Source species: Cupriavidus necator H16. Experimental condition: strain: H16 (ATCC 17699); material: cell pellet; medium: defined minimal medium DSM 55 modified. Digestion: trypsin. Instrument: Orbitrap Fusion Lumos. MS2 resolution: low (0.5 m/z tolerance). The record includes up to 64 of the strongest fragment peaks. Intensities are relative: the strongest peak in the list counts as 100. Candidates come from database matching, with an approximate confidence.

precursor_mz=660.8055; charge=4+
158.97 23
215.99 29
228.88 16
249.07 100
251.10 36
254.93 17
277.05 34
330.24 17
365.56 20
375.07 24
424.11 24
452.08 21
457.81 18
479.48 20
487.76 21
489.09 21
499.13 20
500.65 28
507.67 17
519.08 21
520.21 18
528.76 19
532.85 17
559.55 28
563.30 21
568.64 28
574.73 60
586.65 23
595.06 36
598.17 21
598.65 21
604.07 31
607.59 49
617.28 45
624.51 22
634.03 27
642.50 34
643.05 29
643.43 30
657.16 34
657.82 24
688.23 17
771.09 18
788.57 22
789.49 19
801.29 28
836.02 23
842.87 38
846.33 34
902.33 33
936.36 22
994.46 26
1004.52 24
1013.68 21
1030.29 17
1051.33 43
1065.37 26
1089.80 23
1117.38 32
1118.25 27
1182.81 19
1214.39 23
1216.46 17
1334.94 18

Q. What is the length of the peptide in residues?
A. 23 residues long.

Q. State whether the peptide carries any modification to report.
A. Yep: oxidation on M21.

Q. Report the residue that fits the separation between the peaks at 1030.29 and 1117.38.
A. The match is serine (S): gap 87.09, residue mass 87.03.

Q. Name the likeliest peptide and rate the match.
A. IYDASYIDRTEPVSQGDAEHM[Oxidation]AR (prob. 99%)

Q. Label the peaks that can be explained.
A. 249.07 is a2; 277.05 is b2; 330.24 is y5^2; 365.56 is y6^2; 657.16 is y12^2; 902.33 is y8; 1030.29 is y9; 1089.80 is y19^2; 1117.38 is y10; 1118.25 is y10+i; 1182.81 is y21^2; 1216.46 is y11